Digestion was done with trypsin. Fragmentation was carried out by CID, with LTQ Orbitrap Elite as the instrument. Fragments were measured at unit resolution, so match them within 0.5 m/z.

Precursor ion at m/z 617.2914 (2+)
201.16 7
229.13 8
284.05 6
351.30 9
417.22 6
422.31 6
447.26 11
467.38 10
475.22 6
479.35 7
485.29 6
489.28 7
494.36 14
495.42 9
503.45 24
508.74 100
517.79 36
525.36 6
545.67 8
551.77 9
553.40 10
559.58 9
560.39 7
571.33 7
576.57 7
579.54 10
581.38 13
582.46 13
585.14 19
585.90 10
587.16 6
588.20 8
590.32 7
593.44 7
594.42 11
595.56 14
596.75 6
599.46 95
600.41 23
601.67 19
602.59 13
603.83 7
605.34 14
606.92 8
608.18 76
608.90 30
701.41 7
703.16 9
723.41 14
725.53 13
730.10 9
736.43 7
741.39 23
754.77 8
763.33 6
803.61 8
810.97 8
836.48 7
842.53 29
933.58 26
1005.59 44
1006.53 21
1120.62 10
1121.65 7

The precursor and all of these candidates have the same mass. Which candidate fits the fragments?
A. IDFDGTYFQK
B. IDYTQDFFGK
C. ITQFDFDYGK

B

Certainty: secure
Labelled peaks:
201.16	a2
229.13	b2
351.30	y3
475.22	b4-H2O
503.45	y8^2
593.44	a5
608.18	precursor-H2O^2
723.41	y6-H2O
736.43	b6
741.39	y6
842.53	y7
1005.59	y8
1006.53	y8 M+1
1120.62	y9
1121.65	y9 M+1